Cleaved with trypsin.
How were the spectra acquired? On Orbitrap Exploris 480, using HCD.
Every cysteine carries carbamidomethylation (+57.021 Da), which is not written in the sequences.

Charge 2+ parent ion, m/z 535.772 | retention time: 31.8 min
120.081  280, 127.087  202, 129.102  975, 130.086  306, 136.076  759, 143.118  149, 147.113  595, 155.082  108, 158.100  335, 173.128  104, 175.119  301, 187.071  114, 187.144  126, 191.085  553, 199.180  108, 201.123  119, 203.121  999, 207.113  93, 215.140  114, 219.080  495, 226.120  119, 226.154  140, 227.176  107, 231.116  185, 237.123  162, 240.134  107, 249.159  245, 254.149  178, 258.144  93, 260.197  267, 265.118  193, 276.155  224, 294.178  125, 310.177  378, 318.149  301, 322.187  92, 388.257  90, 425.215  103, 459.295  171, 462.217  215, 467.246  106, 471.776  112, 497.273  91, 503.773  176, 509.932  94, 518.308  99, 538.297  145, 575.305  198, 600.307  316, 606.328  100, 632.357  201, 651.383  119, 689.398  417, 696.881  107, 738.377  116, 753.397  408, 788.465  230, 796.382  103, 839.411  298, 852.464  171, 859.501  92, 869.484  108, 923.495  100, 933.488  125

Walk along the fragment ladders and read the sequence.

The neutral mass is 1069.529 Da for the 2+ precursor at m/z 535.772.

y series (read from the C-terminus; start 19.018, water plus a proton):
y1 147.113: +128.095 = K
y2 260.197: +113.084 = L/I
y ion 388.257: +128.060 = tentatively Q, or A + G, order unknown
y ion 459.295: +71.038 = A
y ion 606.328: +147.033 = M(+15.99)
y ion 753.397: +147.069 = F
y ion 852.464: +99.067 = V
y ion 923.495: +71.031 = A
Intact peptide (MH+) less the final y ion: 147.04 = M(+15.99)

b series, N-terminal residue first, counted from a proton (1.007):
b2 219.080: +218.073 = tentatively A + M(+15.99), or M + S, order unknown
b3 318.149: +99.069 = V

Partial sequence: M(+15.99)AVFM(+15.99)A[128.060]LK. L = Leu or Ile.

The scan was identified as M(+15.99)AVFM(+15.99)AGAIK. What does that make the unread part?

The gap of 128.060 is GA, calculated 128.059.
Total: 1069.530 Da calculated, 1069.529 Da from the precursor.

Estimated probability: 99%
Peak labels: F immonium (120.081), y1-H2O (129.102), y1-NH3 (130.086), y1 (147.113), b2-CH4SO (155.082), a2 (191.085), b2 (219.080), b3-CH4SO (254.149), y2 (260.197), b3 (318.149), y4 (388.257), y5 (459.295), p-CH4SO²⁺ (503.773), y6 (606.328), y7-CH4SO (689.398), y7 (753.397), y8-CH4SO (788.465), y8 (852.464), y9-CH4SO (859.501), y9 (923.495)